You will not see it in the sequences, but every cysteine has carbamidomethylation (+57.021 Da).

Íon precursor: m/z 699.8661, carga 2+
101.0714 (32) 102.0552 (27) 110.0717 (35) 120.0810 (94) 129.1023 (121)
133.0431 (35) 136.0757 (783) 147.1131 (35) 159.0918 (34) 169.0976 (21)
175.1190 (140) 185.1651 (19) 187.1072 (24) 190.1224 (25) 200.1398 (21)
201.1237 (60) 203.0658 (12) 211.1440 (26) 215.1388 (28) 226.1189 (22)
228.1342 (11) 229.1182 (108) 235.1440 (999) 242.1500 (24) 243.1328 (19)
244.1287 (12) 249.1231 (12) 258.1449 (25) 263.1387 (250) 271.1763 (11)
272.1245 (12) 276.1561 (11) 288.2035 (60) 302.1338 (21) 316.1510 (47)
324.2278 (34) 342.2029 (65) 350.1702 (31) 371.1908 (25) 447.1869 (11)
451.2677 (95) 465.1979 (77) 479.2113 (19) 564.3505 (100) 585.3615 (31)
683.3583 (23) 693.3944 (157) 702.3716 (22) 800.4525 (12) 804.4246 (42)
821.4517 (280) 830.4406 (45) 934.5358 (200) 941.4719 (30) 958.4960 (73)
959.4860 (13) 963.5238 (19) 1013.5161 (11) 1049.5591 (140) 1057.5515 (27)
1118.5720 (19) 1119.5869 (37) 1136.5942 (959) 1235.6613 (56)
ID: YVSDIQELYIR (prob. 99%)
Calculated monoisotopic mass: 1397.7191 Da | Precursor error: -1.0 ppm | Share of listed intensity explained: 82% | Bond coverage: 10 of 10 | Neutral mass: 1397.718 Da
Fragment assignments: 235.1440 a2; 1136.5942 y9; 136.0757 Y immonium; 821.4517 y6; 263.1387 b2; 934.5358 y7; 693.3944 y5; 175.1190 y1; 1049.5591 y8; 229.1182 int DI; 564.3505 y4; 451.2677 y3; 465.1979 b4; 288.2035 y2; 201.1237 int DI-CO; 1235.6613 y10; 316.1510 int SDI; 804.4246 y6-NH3; 101.0714 Q immonium; 350.1702 b3; 215.1388 int EL-CO; 102.0552 E immonium; 371.1908 int IQE; 187.1072 int VS; 242.1500 int IQ; 302.1338 int VSD; 169.0976 int VS-H2O; 243.1328 int EL; 203.0658 int SD; 271.1763 y2-NH3; 447.1869 b4-H2O

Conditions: Sample: Homo sapiens. Sample conditions: run type: fraction series; strain: Hep3B; material: cells; health: hepatocellular carcinoma; method: Q Exactive, data-dependent LC-MS/MS; fraction: fraction 6. Note that fragmentation was by HCD.